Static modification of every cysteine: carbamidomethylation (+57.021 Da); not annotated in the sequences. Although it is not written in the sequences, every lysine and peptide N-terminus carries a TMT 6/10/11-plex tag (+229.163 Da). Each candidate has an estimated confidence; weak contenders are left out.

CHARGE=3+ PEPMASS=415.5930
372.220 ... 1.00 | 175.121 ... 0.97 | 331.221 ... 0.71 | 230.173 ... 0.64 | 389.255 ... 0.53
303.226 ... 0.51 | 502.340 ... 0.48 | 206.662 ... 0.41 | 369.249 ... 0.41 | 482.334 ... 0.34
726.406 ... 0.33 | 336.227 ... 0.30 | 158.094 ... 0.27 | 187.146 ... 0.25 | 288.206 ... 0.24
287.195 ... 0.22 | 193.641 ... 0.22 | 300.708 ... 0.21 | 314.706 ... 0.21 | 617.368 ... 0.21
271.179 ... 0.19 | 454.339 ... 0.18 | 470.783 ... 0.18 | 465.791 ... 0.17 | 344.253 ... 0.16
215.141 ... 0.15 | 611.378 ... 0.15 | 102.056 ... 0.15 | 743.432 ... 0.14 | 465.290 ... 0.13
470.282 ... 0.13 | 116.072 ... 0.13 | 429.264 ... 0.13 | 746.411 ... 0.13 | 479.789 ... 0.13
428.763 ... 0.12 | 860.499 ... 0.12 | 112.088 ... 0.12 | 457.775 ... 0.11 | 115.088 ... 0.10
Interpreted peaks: 175.12 is y1 +R; 288.21 is y2 +L; 389.26 is y3 +T; 502.34 is y4 +L; 617.37 is y5 +D; 746.41 is y6 +E; 193.64 is b1^2 +R; 314.71 is b3^2 +IE; 743.43 is b4 +D; 372.22 is b4^2; 428.76 is b5^2 +L; 158.09 is y1-17; 271.18 is y2-17; 482.33 is b2-17; 611.38 is b3-17; 726.41 is b4-17; 470.28 is b6-18^2; 187.15 is internal-LT-28; 215.14 is internal-LT; 102.06 is immonium E; 112.09 is immonium R-17; 230.17 is tag ion; 429.26 is b5^2 M+1
Candidate: RIEDLTLR, 99%
PTMs: only the fixed ones
Chemical formula: C51[13C]4H98N15[15N]O16
Monoisotopic mass: 1243.7451 Da
Precursor error: +9.7 ppm
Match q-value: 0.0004
From protein: Putative signal transduction protein with CBS and DRTGG domains (Dhaf_2409, B8FTK3)
Residues: 69-76
Order not fixed by the main ion series: none

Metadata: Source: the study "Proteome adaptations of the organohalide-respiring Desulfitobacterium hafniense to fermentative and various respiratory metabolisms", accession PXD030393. Biological source: Desulfitobacterium hafniense DCB-2. Conditions of this sample: strain: DCB-2; material: cells; extract: OFF-Gel peptide fraction; fraction: 06. Enzyme: trypsin. Spectra from Orbitrap Fusion Lumos, fragmentation method HCD.